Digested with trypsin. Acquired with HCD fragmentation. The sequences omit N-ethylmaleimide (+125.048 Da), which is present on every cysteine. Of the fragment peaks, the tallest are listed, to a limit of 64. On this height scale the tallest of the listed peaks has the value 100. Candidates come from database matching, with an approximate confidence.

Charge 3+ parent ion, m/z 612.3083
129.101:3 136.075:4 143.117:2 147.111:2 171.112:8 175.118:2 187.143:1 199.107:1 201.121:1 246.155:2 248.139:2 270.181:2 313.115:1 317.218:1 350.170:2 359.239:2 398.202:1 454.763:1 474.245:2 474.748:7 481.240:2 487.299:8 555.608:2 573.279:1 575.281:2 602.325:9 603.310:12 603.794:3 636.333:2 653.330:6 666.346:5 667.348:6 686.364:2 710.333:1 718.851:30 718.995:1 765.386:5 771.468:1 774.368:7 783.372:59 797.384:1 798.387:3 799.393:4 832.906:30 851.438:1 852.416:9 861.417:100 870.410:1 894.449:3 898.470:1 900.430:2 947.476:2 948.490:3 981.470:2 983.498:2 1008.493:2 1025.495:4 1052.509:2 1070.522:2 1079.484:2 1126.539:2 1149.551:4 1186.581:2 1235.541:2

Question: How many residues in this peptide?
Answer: 16 amino acid residues.

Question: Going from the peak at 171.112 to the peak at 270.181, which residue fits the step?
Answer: Gap 99.069: valine (V), residue mass 99.068.

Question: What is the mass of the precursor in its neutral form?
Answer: 1833.903 Da, obtained as 3 × (m/z − 1.00728).

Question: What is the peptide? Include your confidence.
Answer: LGVEMRPAESYDQLAR
Probability correct: 99%

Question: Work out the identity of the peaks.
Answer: {"136.075": "imm(Y)", "143.117": "a2", "171.112": "b2", "175.118": "y1", "246.155": "y2", "270.181": "b3", "359.239": "y3", "487.299": "y4", "555.608": "y14^3", "575.281": "y10^2", "602.325": "y5", "653.330": "y11^2", "686.364": "b6", "710.333": "y12-NH3^2", "718.851": "y12^2", "765.386": "y6", "774.368": "y13-H2O^2", "783.372": "y13^2", "832.906": "y14^2", "852.416": "y7", "861.417": "y15^2", "981.470": "y8", "983.498": "b9", "1052.509": "y9", "1070.522": "b10", "1149.551": "y10"}